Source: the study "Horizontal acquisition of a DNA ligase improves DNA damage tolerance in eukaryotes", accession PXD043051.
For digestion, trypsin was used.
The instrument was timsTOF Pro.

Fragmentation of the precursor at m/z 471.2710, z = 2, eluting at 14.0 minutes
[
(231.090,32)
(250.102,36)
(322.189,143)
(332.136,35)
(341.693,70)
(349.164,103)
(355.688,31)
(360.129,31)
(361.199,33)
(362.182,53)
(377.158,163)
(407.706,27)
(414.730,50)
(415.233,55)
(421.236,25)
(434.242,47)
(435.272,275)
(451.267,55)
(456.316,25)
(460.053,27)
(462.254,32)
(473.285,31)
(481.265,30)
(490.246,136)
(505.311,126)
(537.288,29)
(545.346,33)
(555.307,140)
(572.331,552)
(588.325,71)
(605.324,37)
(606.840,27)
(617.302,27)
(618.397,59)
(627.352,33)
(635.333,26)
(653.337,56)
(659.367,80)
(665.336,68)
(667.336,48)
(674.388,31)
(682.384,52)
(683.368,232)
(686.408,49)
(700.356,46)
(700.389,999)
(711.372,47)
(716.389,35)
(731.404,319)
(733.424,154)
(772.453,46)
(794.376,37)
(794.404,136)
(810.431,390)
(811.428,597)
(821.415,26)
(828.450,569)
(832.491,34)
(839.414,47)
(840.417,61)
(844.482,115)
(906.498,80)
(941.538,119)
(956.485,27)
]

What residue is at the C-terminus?
Arginine, symbol R.

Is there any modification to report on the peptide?
No, there is none to report.

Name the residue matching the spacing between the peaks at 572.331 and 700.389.
Peak-to-peak difference 128.058; matches glutamine (Q), residue mass 128.059.

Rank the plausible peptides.
IQQHLFR - 0.99

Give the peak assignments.
- y2, 322.189
- y6²⁺, 414.730
- y3, 435.272
- b4-NH3, 490.246
- y4-NH3, 555.307
- y4, 572.331
- y5-NH3, 683.368
- y5, 700.389
- y6-NH3, 811.428
- y6, 828.450
- precursor, 941.538